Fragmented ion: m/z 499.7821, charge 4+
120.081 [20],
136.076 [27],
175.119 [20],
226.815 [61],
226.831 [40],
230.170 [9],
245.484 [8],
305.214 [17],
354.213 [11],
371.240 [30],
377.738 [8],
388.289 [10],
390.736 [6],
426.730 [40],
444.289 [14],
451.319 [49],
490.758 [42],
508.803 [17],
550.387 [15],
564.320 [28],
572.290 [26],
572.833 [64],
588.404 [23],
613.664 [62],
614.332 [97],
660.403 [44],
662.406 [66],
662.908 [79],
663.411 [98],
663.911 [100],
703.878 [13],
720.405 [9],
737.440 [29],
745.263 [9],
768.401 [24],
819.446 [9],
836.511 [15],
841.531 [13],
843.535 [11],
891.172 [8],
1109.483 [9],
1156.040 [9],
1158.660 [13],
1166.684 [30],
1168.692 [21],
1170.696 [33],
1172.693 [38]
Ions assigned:
- y1+ +R, 175.119
- y3+ +PV, 371.240
- y6++ +NLR, 377.738
- y8++ +YV, 508.803
- y9++ +Q, 572.833
- y11++ +FD, 703.878
- y12++ +E, 768.401
- b4++, 426.730
- b5++ +Q, 490.758
- b6++ +Y, 572.290
- y3-NH3+, 354.213
- y7-NH3+, 836.511
- y9-NH3++, 564.320
- b3-NH3+, 720.405
- immonium F, 120.081
- immonium Y, 136.076
- cleaved tag, 305.214
Assignment: (+304.21)-REFDQYVNLRPVR
Match confidence: 99%
PTMs: a TMTpro tag on the N-terminus
Elemental formula: C83[13C]7H143N25[15N]2O24
Theoretical neutral mass: 1995.0975 Da
Precursor error: +0.9 ppm
Bond coverage: 8 of 12
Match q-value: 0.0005
Residues the ladder does not order: F3-D4, N8-R10, P11-V12

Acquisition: Proteins were subjected to digestion with trypsin. What were the spectra measured on? Orbitrap Fusion Lumos.